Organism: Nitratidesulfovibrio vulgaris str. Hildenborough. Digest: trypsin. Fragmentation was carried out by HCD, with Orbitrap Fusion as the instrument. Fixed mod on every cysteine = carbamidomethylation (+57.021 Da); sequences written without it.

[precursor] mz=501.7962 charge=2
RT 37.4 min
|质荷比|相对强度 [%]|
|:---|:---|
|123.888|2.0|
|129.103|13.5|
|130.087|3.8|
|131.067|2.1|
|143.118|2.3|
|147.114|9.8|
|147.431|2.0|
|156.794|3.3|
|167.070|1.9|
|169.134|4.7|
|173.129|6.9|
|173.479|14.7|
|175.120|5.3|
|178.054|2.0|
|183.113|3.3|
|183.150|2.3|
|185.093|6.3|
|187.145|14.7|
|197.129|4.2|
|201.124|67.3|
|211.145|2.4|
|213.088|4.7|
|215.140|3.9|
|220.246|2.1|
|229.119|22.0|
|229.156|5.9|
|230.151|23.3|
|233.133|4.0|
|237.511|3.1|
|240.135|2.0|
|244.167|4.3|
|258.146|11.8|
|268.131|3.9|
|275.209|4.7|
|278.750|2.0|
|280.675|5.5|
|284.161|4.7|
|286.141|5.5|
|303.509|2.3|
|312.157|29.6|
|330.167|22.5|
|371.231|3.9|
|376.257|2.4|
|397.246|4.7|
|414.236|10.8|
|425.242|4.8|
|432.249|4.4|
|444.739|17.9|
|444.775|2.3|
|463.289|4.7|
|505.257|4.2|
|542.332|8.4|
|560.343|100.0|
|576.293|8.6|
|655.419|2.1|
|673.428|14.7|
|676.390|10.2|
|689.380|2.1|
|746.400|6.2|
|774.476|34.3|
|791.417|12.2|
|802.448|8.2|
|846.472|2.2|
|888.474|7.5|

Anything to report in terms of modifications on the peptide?
No reportable modification.

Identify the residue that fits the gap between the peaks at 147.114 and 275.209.
A difference of 128.095 is observed; it matches lysine (K), residue mass 128.095.

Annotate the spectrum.
129.103 = y1-H2O+ | 130.087 = y1-NH3+ | 147.114 = y1+ | 183.150 = internal IP-CO | 185.093 = internal PS | 187.145 = internal LT-CO | 197.129 = internal LT-H2O | 201.124 = a2+ | 211.145 = internal IP | 215.140 = internal LT | 229.119 = b2+ | 230.151 = internal TK | 268.131 = internal PST-H2O | 275.209 = y2+ | 280.675 = y5++ | 286.141 = internal PST | 312.157 = b3-H2O+ | 330.167 = b3+ | 376.257 = y3+ | 414.236 = internal PSTK | 425.242 = b4-H2O+ | 463.289 = y4+ | 542.332 = y5-H2O+ | 560.343 = y5+ | 655.419 = y6-H2O+ | 673.428 = y6+ | 774.476 = y7+

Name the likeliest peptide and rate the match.
DLTIPSTKK
ID confidence: 99%